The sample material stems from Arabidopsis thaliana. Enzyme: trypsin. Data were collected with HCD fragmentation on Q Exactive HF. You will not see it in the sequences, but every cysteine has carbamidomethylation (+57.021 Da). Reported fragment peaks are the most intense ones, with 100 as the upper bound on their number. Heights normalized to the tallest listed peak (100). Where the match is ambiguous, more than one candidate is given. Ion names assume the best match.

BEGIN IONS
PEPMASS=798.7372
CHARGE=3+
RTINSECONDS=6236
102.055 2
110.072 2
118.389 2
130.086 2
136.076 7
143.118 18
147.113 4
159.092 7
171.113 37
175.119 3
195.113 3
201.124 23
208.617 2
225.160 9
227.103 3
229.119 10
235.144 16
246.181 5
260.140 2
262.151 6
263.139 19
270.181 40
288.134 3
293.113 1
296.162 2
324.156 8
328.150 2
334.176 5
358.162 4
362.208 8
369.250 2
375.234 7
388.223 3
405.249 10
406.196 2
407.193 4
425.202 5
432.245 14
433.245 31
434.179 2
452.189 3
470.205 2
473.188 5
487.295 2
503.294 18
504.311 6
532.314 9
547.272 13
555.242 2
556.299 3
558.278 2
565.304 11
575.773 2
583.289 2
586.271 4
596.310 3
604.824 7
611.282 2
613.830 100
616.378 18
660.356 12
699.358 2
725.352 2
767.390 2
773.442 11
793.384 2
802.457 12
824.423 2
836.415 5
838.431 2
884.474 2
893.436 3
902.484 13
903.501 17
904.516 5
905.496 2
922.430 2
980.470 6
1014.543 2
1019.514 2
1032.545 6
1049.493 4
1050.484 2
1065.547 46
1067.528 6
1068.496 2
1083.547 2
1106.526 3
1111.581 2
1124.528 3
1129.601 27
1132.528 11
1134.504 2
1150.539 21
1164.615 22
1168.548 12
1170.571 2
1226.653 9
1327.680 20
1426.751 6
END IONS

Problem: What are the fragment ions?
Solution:
immonium E 102.055
immonium H 110.072
immonium W 159.092
y1 175.119
internal PP 195.113
a2 201.124
internal PE 227.103
b2 229.119
internal TW-CO 260.140
y2 262.151
internal TW 288.134
internal TPP 296.162
internal PPE 324.156
internal PET 328.150
b3 358.162
y3 375.234
internal TPPE 425.202
b4 473.188
y4 503.294
y9-H2O++ 556.299
a5 558.278
y9++ 565.304
b11-H2O++ 575.773
b5 586.271
y10-H2O++ 604.824
internal PPETW 611.282
y10++ 613.830
y5 616.378
b6 699.358
y6 802.457
b7 836.415
b8 893.436
y7 903.501
b9 980.470
y8-H2O 1014.543
y8 1032.545
b10-H2O 1049.493
y19++ 1083.547
y9-H2O 1111.581
y9 1129.601
b11-H2O 1150.539
b11 1168.548
y10 1226.653

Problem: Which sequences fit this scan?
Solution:
1. DLEDIIHGSSTPPETWIQISR, probability 0.99
Probable co-eluting peptide: AVVYVYELIDGEVK (2+, m/z 798.93): y1 147.113, b2 171.113, y2 246.181, b3 270.181, y4 432.245, b4 433.245, b5 532.314, y5 547.272, y6 660.356, y7 773.442, b7 824.423, y8 902.484, y9 1065.547, y10 1164.615, y11 1327.680, y12 1426.751